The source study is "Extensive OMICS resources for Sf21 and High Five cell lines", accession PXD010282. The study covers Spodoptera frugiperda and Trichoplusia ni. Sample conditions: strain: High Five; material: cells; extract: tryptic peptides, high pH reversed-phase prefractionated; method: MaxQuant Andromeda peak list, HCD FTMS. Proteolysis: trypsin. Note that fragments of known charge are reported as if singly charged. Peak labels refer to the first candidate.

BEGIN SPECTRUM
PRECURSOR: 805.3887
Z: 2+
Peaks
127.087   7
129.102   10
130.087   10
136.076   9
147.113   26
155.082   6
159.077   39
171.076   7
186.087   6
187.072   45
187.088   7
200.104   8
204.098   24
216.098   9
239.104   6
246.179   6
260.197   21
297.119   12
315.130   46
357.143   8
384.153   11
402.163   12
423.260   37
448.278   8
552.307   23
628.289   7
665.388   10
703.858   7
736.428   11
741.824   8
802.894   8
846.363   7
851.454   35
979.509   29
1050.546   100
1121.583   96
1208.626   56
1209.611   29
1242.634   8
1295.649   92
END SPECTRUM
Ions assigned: 147.113 is y1 +K; 260.197 is y2 +L; 423.260 is y3 +Y; 552.307 is y4 +E; 665.388 is y5 +L; 736.428 is y6 +A; 851.454 is y7 +N[Deamidated]; 979.509 is y8 +Q; 1050.546 is y9 +A; 1121.583 is y10 +A; 1208.626 is y11 +S; 1295.649 is y12 +S; 187.072 is b2 +DA; 315.130 is b3 +Q; 402.163 is b4 +S; 129.102 is y1-H2O; 130.087 is y1-NH3; 297.119 is b3-H2O; 384.153 is b4-H2O; 159.077 is a2; 200.104 is int. AQ; 216.098 is int. QS; 136.076 is imm Y
Proposed sequence: DAQSSAAQN[Deamidated]ALEYLK
Confidence in the match: high
Mods: deamidation on N9; Mass error: -0.2 ppm; Cleavages seen: 13 of 14; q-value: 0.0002; Measured neutral mass: 1608.763 Da; Residues the ladder does not order: D1-A2